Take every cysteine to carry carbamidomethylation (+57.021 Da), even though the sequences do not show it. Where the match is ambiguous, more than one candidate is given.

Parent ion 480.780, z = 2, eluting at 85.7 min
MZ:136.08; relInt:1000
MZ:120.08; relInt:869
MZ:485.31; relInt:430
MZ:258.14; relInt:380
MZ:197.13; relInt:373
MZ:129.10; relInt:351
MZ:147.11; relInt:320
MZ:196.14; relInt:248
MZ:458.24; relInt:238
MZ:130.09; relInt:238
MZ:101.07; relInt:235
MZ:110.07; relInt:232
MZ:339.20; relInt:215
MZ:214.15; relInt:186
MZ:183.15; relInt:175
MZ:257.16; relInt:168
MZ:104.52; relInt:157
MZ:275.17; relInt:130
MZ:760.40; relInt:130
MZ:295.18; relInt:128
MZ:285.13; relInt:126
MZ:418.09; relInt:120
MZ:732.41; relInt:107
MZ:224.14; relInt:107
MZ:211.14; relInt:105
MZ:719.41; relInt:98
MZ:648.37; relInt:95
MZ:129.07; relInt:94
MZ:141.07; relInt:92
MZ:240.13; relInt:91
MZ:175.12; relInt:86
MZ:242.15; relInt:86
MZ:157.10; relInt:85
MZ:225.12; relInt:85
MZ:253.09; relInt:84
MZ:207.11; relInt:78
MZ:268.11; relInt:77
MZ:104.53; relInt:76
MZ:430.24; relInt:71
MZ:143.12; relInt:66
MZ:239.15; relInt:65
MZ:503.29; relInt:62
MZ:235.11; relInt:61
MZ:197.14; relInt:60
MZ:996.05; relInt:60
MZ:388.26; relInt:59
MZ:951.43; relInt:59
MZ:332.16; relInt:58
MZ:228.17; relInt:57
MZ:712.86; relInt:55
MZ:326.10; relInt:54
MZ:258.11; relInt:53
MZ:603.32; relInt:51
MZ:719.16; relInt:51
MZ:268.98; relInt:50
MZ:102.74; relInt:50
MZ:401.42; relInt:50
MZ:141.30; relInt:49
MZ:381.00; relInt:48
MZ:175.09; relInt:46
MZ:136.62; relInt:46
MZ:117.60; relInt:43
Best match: QLAYPIQK - secure
Molecular formula: C45H73N11O12; Monoisotopic mass: 959.5440 Da; Share of listed intensity explained: 54%; Bond coverage: 6 of 7; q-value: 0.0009; Protein's organism: Bordetella bronchiseptica
Fragment annotation:
m/z 101.07: a1
m/z 129.10: y1-H2O
m/z 130.09: y1-NH3
m/z 136.08: immonium Y
m/z 147.11: y1
m/z 183.15: int PI-CO
m/z 207.11: int AY-CO
m/z 211.14: int PI
m/z 214.15: a2
m/z 224.14: b2-H2O
m/z 225.12: b2-NH3
m/z 235.11: int AY
m/z 242.15: b2
m/z 257.16: y2-H2O
m/z 258.14: y2-NH3
m/z 275.17: y2
m/z 295.18: b3-H2O
m/z 339.20: int PIQ
m/z 388.26: y3
m/z 458.24: b4-H2O
m/z 485.31: y4
m/z 648.37: y5
m/z 719.41: y6

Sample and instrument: The sample originates from Bordetella bronchiseptica. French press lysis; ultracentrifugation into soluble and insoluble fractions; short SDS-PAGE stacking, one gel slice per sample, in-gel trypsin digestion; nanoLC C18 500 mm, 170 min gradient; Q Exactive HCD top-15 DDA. Sample details: material: cells; medium: Stainer-Scholte medium. Digestion was done with trypsin. The instrument used was Q Exactive.